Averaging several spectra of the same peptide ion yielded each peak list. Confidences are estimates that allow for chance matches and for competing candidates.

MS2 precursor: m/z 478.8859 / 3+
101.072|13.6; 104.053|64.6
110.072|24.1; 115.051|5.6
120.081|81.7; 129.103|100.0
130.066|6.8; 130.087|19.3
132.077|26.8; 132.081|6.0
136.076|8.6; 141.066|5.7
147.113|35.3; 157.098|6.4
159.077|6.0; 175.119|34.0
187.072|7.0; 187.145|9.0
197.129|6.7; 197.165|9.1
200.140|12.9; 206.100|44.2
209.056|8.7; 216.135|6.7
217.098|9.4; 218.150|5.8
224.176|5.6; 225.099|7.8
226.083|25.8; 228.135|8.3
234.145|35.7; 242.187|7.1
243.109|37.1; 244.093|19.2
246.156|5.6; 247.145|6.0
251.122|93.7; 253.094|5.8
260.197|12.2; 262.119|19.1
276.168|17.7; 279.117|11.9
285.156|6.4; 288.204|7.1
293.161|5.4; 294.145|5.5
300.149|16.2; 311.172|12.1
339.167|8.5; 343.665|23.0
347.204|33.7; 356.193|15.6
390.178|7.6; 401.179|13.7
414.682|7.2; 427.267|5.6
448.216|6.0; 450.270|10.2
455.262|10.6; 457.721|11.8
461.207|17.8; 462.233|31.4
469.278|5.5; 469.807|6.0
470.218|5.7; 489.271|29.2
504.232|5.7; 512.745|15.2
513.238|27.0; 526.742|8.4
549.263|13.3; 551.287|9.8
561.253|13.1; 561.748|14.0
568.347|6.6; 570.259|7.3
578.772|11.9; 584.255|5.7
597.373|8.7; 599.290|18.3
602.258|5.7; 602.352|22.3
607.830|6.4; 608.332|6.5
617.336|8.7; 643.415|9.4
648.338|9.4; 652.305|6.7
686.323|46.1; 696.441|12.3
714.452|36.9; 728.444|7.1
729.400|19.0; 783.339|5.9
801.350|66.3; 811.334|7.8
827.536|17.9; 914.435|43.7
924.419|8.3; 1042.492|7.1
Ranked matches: {"MFNQLDSHDTAR": "very high"}
Mods: none
Chemical formula: C59H91N19O21S
Calculated mass: 1433.6358 Da
Share of listed intensity explained: 47%
Assigned peaks: 101.07 is Q immonium; 104.05 is M immonium; 110.07 is H immonium; 120.08 is F immonium; 175.12 is y1; 225.10 is int SH; 243.11 is int NQ; 246.16 is y2; 251.12 is a2; 253.09 is int HD; 262.12 is int FN; 279.12 is b2; 300.15 is y5++; 343.67 is y6++; 347.20 is y3; 356.19 is int NQL; 390.18 is int FNQ; 401.18 is y7++; 457.72 is y8++; 462.23 is y4; 512.75 is y9-H2O++; 513.24 is y9-NH3++; 570.26 is y10-NH3++; 578.77 is y10++; 599.29 is y5; 652.31 is y11++; 686.32 is y6; 783.34 is y7-H2O; 801.35 is y7; 914.44 is y8; 1042.49 is y9

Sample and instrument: Material from Escherichia coli was analysed. Fragmentation | HCD.